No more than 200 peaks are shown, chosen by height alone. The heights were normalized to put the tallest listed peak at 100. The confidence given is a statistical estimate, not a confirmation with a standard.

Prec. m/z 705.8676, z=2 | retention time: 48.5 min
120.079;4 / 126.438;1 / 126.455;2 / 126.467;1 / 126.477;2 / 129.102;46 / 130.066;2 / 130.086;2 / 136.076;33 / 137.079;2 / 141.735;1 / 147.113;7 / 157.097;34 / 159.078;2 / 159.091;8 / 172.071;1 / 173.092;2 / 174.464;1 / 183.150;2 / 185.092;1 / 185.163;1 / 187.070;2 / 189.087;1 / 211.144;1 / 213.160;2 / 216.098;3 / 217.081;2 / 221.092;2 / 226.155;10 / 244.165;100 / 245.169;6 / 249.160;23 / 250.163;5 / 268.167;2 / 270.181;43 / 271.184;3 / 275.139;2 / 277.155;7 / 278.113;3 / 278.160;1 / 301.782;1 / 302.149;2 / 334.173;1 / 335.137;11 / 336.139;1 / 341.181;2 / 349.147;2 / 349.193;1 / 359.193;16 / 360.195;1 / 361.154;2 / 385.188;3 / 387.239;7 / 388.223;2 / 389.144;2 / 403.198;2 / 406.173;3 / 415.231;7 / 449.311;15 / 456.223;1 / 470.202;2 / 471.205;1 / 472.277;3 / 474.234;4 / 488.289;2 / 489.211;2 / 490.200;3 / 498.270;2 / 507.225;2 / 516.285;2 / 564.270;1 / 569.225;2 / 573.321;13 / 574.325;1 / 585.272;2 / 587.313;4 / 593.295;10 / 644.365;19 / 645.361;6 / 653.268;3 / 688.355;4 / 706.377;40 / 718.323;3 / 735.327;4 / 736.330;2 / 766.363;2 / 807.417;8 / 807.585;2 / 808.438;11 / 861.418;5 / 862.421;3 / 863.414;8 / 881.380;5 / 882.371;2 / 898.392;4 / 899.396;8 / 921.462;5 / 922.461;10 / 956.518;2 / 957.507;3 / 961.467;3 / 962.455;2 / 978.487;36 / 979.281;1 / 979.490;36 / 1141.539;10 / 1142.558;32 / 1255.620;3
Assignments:
147.113: y_1
244.165: y_2
359.193: y_3
472.277: y_4
573.321: y_5
644.365: y_6
807.417: y_7
921.462: y_8
978.487: y_9
1141.539: y_10
157.097: b_2
270.181: b_3
130.086: y_1-NH3
226.155: y_2-H2O
341.181: y_3-H2O
961.467: y_9-NH3
415.231: b_4-H2O
129.102: a_2
172.071: int. GN
173.092: int. AT
185.163: int. VL-CO
213.160: int. VL
221.092: int. YG
249.160: int. LY-CO
277.155: int. LY
278.113: int. NY
334.173: int. LYG
335.137: int. YGN
349.147: int. NYA
406.173: int. GNYA
136.076: imm Y
137.079: imm Y isotope
245.169: y_2 isotope
250.163: int. LY-CO isotope
271.184: b_3 isotope
278.160: int. LY isotope
336.139: int. YGN isotope
360.195: y_3 isotope
574.325: y_5 isotope
979.490: y_9 isotope
Leading candidate: GVLYGNYATIDPK (confidence 99%)
Precursor error: +1.1 ppm; Matched intensity: 64%; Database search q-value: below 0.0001; Protein: glucan endo-1,3-beta-D-glucosidase (SMACR_03868, A0A8S8ZQ42); Location: 891-903; Species: Sordaria macrospora; Measured neutral mass: 1409.721 Da

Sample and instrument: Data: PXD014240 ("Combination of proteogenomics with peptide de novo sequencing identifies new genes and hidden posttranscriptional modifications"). Organism(s): Sordaria macrospora. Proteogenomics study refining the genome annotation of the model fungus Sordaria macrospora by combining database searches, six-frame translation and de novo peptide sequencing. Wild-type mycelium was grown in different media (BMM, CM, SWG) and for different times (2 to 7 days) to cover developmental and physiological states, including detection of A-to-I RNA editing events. Conditions of this sample: strain: R19027 (wild type); genotype: wild type; genome: PRJNA391581; material: mycelium; time: 7 days; medium: BMM liquid medium; method: trypsin digestion, pH 8. Digest: trypsin.